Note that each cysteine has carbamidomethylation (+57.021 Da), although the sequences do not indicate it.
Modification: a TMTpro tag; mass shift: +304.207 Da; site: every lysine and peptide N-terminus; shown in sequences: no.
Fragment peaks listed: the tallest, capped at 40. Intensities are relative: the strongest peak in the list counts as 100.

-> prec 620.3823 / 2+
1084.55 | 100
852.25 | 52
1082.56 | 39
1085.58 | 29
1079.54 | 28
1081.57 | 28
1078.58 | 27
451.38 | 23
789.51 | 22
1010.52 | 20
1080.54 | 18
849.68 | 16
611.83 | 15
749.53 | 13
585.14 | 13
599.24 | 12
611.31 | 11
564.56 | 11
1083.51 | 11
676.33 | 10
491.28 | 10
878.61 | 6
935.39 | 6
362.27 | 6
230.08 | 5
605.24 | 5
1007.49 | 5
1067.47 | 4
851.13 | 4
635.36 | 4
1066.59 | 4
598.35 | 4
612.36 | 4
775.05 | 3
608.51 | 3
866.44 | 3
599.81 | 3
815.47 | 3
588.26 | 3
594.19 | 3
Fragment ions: none made
Match: no reliable match

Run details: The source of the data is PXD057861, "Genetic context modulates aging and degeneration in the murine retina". The sample was taken from Mus musculus. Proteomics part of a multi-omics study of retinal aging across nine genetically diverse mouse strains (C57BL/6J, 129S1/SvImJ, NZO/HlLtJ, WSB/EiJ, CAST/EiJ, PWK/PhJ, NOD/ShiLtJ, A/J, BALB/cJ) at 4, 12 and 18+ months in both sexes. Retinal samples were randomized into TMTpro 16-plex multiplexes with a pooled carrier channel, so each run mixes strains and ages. Sample conditions: material: retina; mixed conditions: nine mouse strains at 4, 12 and 18 months, both sexes, plus pooled carrier channel. The peptides come from proteins digested with trypsin. The mass spectrometer used was Orbitrap Eclipse, with CID as the fragmentation method. Fragment m/z values are accurate only to about 0.5.